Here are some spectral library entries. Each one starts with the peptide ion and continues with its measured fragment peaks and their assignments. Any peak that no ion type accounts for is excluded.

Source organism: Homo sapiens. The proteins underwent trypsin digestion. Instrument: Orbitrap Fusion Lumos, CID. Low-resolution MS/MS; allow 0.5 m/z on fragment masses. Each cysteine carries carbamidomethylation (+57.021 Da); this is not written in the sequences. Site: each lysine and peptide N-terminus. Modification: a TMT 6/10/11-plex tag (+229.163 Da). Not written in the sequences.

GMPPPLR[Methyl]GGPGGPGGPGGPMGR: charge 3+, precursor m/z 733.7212
> mz 287.2 | i 11 | label b1+
> mz 390.3 | i 13 | label a2+
> mz 418.2 | i 24 | label b2+
> mz 497.0 | i 6 | label b7++
> mz 515.3 | i 7 | label b3+
> mz 547.3 | i 7 | label y13++
> mz 631.0 | i 8 | label b11++
> mz 659.5 | i 14 | label b12++
> mz 671.4 | i 8 | label y7+
> mz 765.1 | i 18 | label b15++
> mz 822.5 | i 10 | label b6+
> mz 842.1 | i 7 | label b17++
> mz 843.1 | i 11 | label y19++
> mz 870.5 | i 17 | label b18++
> mz 882.6 | i 20 | label y10+
> mz 891.6 | i 100 | label y20++
> mz 939.4 | i 7 | label y11+
> mz 957.1 | i 10 | label y21++
> mz 1013.1 | i 16 | label b21++
> mz 1093.6 | i 6 | label y13+
> mz 1207.6 | i 16 | label y15+
P(correct): 0.90